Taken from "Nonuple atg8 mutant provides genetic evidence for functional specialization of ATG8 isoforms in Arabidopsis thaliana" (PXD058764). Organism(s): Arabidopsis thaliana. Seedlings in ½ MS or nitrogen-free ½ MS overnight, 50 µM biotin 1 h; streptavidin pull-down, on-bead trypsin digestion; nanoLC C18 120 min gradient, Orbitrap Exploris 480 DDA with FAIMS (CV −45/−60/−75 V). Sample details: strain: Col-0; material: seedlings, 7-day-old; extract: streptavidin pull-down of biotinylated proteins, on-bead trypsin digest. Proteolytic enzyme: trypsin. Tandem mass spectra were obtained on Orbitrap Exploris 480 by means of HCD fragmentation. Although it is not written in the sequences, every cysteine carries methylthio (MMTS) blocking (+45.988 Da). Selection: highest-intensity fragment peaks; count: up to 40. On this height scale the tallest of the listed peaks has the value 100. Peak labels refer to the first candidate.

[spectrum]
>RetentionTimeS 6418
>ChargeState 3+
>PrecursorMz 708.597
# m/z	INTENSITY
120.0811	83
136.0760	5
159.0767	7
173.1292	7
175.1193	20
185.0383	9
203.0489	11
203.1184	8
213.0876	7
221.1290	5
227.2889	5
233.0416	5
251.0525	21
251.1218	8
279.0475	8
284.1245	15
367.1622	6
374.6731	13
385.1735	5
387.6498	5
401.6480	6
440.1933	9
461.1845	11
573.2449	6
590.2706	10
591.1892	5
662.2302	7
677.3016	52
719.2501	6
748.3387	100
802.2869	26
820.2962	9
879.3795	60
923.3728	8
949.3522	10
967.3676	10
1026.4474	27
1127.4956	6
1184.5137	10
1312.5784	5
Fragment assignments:
175.1193,y1
590.2706,y4
677.3016,y5
748.3387,y6
374.6731,y6 2+
879.3795,y7
440.1933,y7 2+
1026.4474,y8
1127.4956,y9
1184.5137,y10
1312.5784,y12
923.3728,y17 2+
279.0475,b2
573.2449,y4-NH3
251.0525,a2
159.0767,int GT
213.0876,int PN[Deamidated]
284.1245,int PN[Deamidated]A
385.1735,int PN[Deamidated]AT
591.1892,int PN[Deamidated]ATCG
120.0811,imm(F)
Candidates, best first: {"ECPN[Deamidated]ATCGAGTFMASH[Oxidation]FDR": "probable"}
Explained intensity: 75%
Residues the ladder does not order: E1-C2, P3-C7, G8-A9, H16-D18